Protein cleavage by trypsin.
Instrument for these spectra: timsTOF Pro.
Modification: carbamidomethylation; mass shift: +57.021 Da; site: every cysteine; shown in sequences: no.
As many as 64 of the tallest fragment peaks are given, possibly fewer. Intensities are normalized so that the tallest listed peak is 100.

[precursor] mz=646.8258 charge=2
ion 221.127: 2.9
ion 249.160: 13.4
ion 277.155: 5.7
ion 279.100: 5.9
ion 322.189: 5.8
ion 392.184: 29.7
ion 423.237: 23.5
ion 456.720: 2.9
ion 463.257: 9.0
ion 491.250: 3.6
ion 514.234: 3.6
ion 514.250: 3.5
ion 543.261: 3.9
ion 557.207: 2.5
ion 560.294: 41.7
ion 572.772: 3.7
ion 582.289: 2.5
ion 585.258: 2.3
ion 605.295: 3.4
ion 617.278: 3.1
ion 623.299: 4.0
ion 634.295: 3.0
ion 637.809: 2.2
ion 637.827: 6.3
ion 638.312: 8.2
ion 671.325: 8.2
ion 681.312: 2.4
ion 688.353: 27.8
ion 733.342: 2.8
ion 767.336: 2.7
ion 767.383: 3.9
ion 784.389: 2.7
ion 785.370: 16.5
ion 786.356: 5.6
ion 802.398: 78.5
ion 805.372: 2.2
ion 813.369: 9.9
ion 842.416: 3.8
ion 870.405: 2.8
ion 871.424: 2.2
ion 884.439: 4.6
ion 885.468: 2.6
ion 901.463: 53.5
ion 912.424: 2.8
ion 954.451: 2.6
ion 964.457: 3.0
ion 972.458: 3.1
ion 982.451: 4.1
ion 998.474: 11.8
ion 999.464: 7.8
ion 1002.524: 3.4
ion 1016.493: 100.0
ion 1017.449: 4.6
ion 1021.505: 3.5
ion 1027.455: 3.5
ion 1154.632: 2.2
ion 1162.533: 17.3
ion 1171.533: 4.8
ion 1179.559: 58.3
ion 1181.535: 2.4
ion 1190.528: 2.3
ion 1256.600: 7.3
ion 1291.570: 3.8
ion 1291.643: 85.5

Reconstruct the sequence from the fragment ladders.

The precursor's neutral mass is 1291.637 Da, given m/z 646.8258 and charge 2+.

The y-ion series, read from the C-terminus, with a start of 19.018 (water plus a proton):
y2 322.189: +303.171 = maybe F + R; order not shown
y3 423.237: +101.048 = T
y4 560.294: +137.057 = H
y5 688.353: +128.059 = Q
y6 802.398: +114.045 = N
y7 901.463: +99.065 = V
y8 1016.493: +115.030 = D
y9 1179.559: +163.066 = Y
What remains between the final y ion and the whole peptide (MH+)? 113.09 = L/I

The b ladder begins at 1.007 (a proton) and is read from the N-terminus:
b2 277.155: +276.148 = maybe L/I + Y; order not shown
b3 392.184: +115.029 = D
b4 491.250: +99.066 = V
b5 605.295: +114.045 = N
b7 870.405: +265.110 = maybe H + Q; order not shown
Remainder from the last b ion to MH+ minus water: 404.23 = residues not identified by this step

What the steps support is LYDVNQHT{303.171}; they leave the rest open. I and L are not distinguished.

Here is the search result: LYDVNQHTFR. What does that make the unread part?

303.171 = FR (calculated 303.170)
The whole peptide comes to 1291.631 Da, against 1291.637 measured.

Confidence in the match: very high
Matched peaks: [(1016.493, "y8"), (802.398, "y6"), (1179.559, "y9"), (901.463, "y7"), (560.294, "y4"), (392.184, "b3"), (688.353, "y5"), (423.237, "y3"), (1162.533, "y9-NH3"), (785.370, "y6-NH3"), (249.160, "a2"), (998.474, "y8-H2O"), (463.257, "a4"), (671.325, "y5-NH3"), (638.312, "precursor-NH3++"), (999.464, "y8-NH3"), (279.100, "int YD"), (322.189, "y2"), (277.155, "b2"), (884.439, "y7-NH3"), (842.416, "a7"), (491.250, "b4"), (605.295, "b5"), (870.405, "b7"), (784.389, "y6-H2O")]